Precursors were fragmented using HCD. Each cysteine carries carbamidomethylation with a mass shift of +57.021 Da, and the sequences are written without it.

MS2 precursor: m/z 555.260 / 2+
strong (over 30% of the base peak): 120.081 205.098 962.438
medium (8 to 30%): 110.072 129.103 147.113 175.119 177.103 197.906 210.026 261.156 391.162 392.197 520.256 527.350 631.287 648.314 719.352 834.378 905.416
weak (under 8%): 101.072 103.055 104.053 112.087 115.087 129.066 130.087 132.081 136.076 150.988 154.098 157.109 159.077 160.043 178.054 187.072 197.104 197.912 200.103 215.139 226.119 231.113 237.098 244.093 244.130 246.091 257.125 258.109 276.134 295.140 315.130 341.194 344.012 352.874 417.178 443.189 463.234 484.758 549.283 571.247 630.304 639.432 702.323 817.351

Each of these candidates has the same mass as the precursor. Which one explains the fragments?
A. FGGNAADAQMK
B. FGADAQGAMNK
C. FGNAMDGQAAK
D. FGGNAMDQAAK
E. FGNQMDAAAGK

Answer: B

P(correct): 99%
Annotated peaks: 101.072 is Imm-Q, 104.053 is Imm-M, 120.081 is Imm-F, 129.066 is int. GA, 129.103 is y1-H2O, 130.087 is y1-NH3, 147.113 is y1, 159.077 is int. AD-CO, 177.103 is a2, 187.072 is int. AD, 200.103 is int. AQ, 205.098 is b2, 244.093 is int. GAD, 244.130 is y2-NH3, 246.091 is int. MN, 257.125 is int. AQG, 258.109 is int. ADA, 261.156 is y2, 276.134 is b3, 315.130 is int. DAQ, 391.162 is b4, 392.197 is y3, 463.234 is y4, 520.256 is y5, 631.287 is y6-NH3, 648.314 is y6, 702.323 is y7-NH3, 719.352 is y7, 817.351 is y8-NH3, 834.378 is y8, 905.416 is y9, 962.438 is y10